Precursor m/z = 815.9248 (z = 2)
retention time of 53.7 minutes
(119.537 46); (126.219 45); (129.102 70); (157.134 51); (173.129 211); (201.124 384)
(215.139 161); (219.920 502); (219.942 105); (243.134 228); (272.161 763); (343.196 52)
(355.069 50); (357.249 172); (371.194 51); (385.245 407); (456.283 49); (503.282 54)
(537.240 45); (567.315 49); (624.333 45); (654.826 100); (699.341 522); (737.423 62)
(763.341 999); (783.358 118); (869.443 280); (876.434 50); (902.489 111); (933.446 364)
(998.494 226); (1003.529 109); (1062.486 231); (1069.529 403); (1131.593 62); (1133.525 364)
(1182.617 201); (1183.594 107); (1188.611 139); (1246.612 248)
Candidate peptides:
1) TVAIIAEGIPENM[Oxidation]TR, probability 99%
Formula: C69H119N19O24S
Calculated mass: 1629.8396 Da
Intensity explained: 72%
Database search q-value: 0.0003
Annotation:
(119.537 46) <n/a>; (126.219 45) <n/a>; (129.102 70) <n/a>; (157.134 51) <n/a>; (173.129 211) <a2>; (201.124 384) <b2>
(215.139 161) <n/a>; (219.920 502) <n/a>; (219.942 105) <n/a>; (243.134 228) <n/a>; (272.161 763) <b3>; (343.196 52) <n/a>
(355.069 50) <n/a>; (357.249 172) <a4>; (371.194 51) <int IAEG>; (385.245 407) <b4>; (456.283 49) <n/a>; (503.282 54) <n/a>
(537.240 45) <y4>; (567.315 49) <n/a>; (624.333 45) <n/a>; (654.826 100) <n/a>; (699.341 522) <y6-CH4SO>; (737.423 62) <b8-H2O>
(763.341 999) <y6>; (783.358 118) <n/a>; (869.443 280) <y8-CH4SO>; (876.434 50) <n/a>; (902.489 111) <n/a>; (933.446 364) <y8>
(998.494 226) <y9-CH4SO>; (1003.529 109) <n/a>; (1062.486 231) <y9>; (1069.529 403) <y10-CH4SO>; (1131.593 62) <n/a>; (1133.525 364) <y10>
(1182.617 201) <y11-CH4SO>; (1183.594 107) <n/a>; (1188.611 139) <n/a>; (1246.612 248) <y11>

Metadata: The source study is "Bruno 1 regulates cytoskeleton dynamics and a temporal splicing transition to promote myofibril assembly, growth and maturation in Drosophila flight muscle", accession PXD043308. Species sampled: Drosophila melanogaster. Sample details: material: flight muscle. Peptides were produced with trypsin as the protease. Spectra were acquired by HCD fragmentation; the instrument was Q Exactive HF.